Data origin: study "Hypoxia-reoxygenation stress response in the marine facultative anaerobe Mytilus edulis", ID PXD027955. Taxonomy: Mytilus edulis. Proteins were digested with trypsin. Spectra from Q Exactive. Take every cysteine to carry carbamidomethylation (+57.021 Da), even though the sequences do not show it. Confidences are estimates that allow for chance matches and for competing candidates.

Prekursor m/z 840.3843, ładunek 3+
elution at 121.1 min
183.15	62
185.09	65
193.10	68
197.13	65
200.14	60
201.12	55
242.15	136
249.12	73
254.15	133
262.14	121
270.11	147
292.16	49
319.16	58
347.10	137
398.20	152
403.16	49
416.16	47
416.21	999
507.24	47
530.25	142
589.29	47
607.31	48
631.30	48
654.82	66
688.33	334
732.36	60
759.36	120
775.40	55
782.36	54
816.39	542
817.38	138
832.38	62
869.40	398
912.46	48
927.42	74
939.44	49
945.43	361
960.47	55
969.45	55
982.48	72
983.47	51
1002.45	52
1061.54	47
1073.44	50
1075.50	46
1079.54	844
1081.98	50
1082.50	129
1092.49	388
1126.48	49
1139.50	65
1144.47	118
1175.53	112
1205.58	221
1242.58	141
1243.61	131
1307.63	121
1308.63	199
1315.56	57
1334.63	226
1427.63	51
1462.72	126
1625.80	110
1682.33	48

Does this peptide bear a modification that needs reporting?
Nope.

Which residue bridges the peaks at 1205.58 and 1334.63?
Difference 129.05, in line with glutamate (E) (residue mass 129.04).

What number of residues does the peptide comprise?
The peptide has 23 residues.

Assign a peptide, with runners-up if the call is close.
AVADCFTEYKELFEGAGTNPGDK, confident, 99%

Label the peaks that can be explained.
m/z 242.15: b3
m/z 249.12: int FT
m/z 262.14: y2
m/z 270.11: int PGD
m/z 292.16: int YK
m/z 319.16: y3
m/z 347.10: int ADC
m/z 398.20: y4-H2O
m/z 416.21: y4
m/z 530.25: y5
m/z 631.30: y6
m/z 688.33: y7
m/z 759.36: y8
m/z 816.39: y9
m/z 869.40: y16-NH3++
m/z 927.42: y10-H2O
m/z 945.43: y10
m/z 1081.98: y19++
m/z 1092.49: y11
m/z 1139.50: y20++
m/z 1205.58: y12
m/z 1334.63: y13
m/z 1427.63: b12
m/z 1462.72: y14
m/z 1625.80: y15

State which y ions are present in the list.
y2, y3, y4, y5, y6, y7, y8, y9, y10, y11, y12, y13, y14, y15, y19 and y20.

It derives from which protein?
ATPeV0D (MEDL_1625, A0A8S3PWX2), residues 195 to 217.

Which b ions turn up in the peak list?
b3 and b12.